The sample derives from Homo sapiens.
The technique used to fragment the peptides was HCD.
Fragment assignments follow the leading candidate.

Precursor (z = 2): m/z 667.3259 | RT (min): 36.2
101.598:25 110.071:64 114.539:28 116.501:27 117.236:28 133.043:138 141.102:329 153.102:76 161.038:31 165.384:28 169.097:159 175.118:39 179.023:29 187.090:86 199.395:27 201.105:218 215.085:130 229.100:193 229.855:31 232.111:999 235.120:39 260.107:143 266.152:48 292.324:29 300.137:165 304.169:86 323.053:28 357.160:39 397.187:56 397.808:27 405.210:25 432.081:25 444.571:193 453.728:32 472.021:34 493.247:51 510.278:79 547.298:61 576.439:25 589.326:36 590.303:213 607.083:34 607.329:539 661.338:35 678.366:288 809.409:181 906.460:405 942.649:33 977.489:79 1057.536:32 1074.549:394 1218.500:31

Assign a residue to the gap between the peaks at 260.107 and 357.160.
The observed gap, 97.053, agrees with the residue mass of proline (P), 97.053.

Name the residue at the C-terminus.
R, arginine.

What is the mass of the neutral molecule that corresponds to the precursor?
The value is 1332.637 Da, the product of (m/z − 1.00728) and 2.

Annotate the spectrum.
y1 +R: 175.118
y4 +PHT: 510.278
y5 +P: 607.329
y6 +A: 678.366
y7 +M: 809.409
y7(2+): 405.210
y8 +P: 906.460
y8(2+): 453.728
y9 +A: 977.489
y10 +P: 1074.549
b2 +C(cam)V: 260.107
b3 +P: 357.160
y4-NH3: 493.247
y5-H2O: 589.326
y5-NH3: 590.303
y6-NH3: 661.338
y10-NH3: 1057.536
a1: 133.043
a2: 232.111
internal-PA-CO: 141.102
internal-PA: 169.097
internal-PM-CO: 201.105
internal-PM: 229.100
internal-PH: 235.120
internal-PAP: 266.152
internal-APM: 300.137
internal-PAPM: 397.187
immonium H: 110.071

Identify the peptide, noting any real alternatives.
C(cam)VPAPMAPPHTR, 99%

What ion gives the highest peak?
m/z 232.111 = a2; the first 2 residues (CV), charge 1+, minus CO.

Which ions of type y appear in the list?
y1, y4, y5, y6, y7, y8, y9 and y10.